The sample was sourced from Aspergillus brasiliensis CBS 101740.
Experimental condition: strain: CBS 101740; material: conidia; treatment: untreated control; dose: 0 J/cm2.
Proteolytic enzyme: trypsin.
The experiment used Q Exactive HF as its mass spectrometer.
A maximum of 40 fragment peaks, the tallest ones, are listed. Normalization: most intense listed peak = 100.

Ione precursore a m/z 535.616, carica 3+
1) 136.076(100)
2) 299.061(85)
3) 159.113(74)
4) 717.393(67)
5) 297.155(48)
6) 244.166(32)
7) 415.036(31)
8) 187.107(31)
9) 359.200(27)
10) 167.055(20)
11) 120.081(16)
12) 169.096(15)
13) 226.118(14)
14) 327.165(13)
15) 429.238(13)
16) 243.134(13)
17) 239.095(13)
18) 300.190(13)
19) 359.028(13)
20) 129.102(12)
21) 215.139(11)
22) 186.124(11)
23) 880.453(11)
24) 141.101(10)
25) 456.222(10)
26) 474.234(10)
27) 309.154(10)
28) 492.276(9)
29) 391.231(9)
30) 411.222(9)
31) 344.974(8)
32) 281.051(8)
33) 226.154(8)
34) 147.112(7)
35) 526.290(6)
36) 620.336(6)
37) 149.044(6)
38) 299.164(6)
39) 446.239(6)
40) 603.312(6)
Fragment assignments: 147.112 y1 +K; 244.166 y2 +P; 391.231 y3 +F; 492.276 y4 +T; 620.336 y5 +Q; 717.393 y6 +P; 359.200 y6^2+; 880.453 y7 +Y; 187.107 b2 +SV; 300.190 b3 +L; 429.238 b4 +E; 526.290 b5 +P; 129.102 y1-H2O; 226.154 y2-H2O; 603.312 y5-NH3; 169.096 b2-H2O; 411.222 b4-H2O; 159.113 a2; 215.139 LE-CO internal; 226.118 PQ internal; 243.134 LE internal; 297.155 PAQ internal; 309.154 PQT-H2O internal; 327.165 PQT internal; 474.234 PQTF internal; 120.081 F immonium; 136.076 Y immonium
Likeliest peptide: SVLEPAQYPQTFPK, firm, 99%
PTMs: none
Formula: C75H113N17O22
Calculated monoisotopic mass: 1603.8246 Da
From protein: Cholesterol oxidase (ASPBRDRAFT_204420, A0A1L9URA2)